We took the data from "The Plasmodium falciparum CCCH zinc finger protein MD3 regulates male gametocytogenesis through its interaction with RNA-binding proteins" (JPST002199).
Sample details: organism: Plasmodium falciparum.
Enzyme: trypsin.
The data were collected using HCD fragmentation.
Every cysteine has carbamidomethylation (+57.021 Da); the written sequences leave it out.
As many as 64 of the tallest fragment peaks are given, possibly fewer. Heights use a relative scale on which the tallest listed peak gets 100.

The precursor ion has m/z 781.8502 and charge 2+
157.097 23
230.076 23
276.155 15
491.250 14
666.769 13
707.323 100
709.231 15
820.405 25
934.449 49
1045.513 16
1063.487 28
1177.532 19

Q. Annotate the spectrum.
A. 276.155 y2, 491.250 y4, 707.323 y6, 820.405 y7, 934.449 y8, 1063.487 y9, 1177.532 y10, 157.097 b2, 230.076 internal ND

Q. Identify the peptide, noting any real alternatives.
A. GVNDNENISENTEK [99%]

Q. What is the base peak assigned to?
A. The identity of the m/z 707.323 peak is y6: the last 6 residues (SENTEK), charge 1+.

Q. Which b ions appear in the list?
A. b2.